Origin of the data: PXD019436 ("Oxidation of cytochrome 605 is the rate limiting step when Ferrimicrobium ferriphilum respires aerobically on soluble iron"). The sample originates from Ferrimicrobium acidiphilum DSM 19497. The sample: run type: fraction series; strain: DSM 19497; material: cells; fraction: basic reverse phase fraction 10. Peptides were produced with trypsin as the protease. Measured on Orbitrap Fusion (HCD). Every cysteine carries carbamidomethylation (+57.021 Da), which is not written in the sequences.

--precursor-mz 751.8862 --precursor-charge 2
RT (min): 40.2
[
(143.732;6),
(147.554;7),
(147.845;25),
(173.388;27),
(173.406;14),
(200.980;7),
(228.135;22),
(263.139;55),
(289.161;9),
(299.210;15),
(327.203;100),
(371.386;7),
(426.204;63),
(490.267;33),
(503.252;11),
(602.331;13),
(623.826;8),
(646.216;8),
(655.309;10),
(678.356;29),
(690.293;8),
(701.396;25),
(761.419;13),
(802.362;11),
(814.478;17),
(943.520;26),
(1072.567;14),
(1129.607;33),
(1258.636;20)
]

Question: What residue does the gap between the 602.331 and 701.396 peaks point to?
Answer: The difference is 99.065, which corresponds to valine (V), residue mass 99.068.

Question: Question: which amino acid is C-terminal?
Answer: Arginine (R).

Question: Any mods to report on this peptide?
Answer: None to report.

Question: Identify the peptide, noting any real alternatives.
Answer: FPEWEIVVVDGGR
Match confidence: near certain, 99%

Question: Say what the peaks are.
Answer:
289.161,y3+
503.252,y5+
602.331,y6+
655.309,PEWEI internal
678.356,y12++
701.396,y7+
802.362,b6+
814.478,y8+
943.520,y9+
1129.607,y10+
1258.636,y11+

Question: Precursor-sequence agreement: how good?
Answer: Against the calculated m/z of 751.8855, the error is +0.9 ppm.